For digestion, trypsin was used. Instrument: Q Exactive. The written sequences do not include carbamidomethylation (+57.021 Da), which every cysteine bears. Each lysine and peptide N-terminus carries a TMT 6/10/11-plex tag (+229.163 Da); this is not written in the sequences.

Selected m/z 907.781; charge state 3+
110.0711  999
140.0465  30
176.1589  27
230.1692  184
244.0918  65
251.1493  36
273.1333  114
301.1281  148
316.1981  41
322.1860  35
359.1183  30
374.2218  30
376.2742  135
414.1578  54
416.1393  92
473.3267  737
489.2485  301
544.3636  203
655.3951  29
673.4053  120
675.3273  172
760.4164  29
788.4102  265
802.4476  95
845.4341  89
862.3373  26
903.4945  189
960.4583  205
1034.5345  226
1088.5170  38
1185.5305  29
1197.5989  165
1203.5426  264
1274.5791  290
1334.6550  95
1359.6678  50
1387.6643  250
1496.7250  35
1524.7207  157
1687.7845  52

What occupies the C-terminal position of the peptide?
K, that is, lysine.

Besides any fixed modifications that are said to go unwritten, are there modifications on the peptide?
Nope.

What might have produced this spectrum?
GSDWLGDQDAIHYMTEEAPK
Assignment confidence: confident, 99%

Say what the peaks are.
m/z 110.0711: immonium H
m/z 230.1692: intact tag
m/z 244.0918: DQ internal
m/z 251.1493: IH internal
m/z 273.1333: HY-CO internal
m/z 301.1281: HY internal
m/z 322.1860: AIH internal
m/z 359.1183: DQD internal
m/z 374.2218: b2+
m/z 376.2742: y1+
m/z 416.1393: GDQD internal
m/z 473.3267: y2+
m/z 489.2485: b3+
m/z 544.3636: y3+
m/z 655.3951: y4-H2O+
m/z 673.4053: y4+
m/z 675.3273: b4+
m/z 760.4164: a5+
m/z 788.4102: b5+
m/z 802.4476: y5+
m/z 845.4341: b6+
m/z 903.4945: y6+
m/z 960.4583: b7+
m/z 1034.5345: y7+
m/z 1088.5170: b8+
m/z 1185.5305: b9-H2O+
m/z 1197.5989: y8+
m/z 1203.5426: b9+
m/z 1274.5791: b10+
m/z 1334.6550: y9+
m/z 1359.6678: a11+
m/z 1387.6643: b11+
m/z 1496.7250: a12+
m/z 1524.7207: b12+
m/z 1687.7845: b13+

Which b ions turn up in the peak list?
b2, b3, b4, b5, b6, b7, b8, b9, b10, b11, b12 and b13.

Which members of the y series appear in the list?
y1, y2, y3, y4, y5, y6, y7, y8 and y9.

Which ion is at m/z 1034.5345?
m/z 1034.5345 is assigned as y7+, that is, the last 7 residues (MTEEAPK), charge 1+.

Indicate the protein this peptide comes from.
succinate dehydrogenase (NEMVEDRAFT_v1g113343, A7SCJ3), residues 103 to 122.